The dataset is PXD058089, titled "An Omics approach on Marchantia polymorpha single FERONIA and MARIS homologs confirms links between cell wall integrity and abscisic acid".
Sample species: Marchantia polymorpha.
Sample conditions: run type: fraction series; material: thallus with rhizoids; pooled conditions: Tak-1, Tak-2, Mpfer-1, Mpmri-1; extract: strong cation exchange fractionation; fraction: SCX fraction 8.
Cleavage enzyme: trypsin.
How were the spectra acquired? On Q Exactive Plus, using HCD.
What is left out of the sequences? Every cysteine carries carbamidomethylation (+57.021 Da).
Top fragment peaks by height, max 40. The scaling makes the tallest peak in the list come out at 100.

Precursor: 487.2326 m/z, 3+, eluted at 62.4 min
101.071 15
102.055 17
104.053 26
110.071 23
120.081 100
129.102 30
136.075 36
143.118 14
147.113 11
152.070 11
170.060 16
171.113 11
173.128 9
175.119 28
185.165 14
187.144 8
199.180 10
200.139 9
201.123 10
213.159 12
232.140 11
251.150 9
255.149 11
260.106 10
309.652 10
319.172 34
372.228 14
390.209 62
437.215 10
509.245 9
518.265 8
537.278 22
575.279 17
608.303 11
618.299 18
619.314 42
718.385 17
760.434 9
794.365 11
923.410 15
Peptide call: LDAHLEDQ[Deamidated]FASGR
Probability: 0.98
Mods: deamidation on Q8; Elemental formula: C62H94N18O23; Theoretical neutral mass: 1458.6739 Da; Precursor mass error: +1.4 ppm; Share of listed intensity explained: 46%; Bond coverage: 7 of 12; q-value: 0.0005; From protein: 40S ribosomal protein S8 (AXG93_4343s1180, A0A176VVF4); Residues: 163-175; Species: Marchantia polymorpha; Stretches of unproven order: L1-H4, L5-D7
Labelled peaks: 102.055 [imm E], 110.071 [imm H], 120.081 [imm F], 175.119 [y1], 201.123 [a2], 232.140 [y2], 251.150 [internal HL], 319.172 [y3], 390.209 [y4], 437.215 [b4], 537.278 [y5], 794.365 [b7], 923.410 [b8]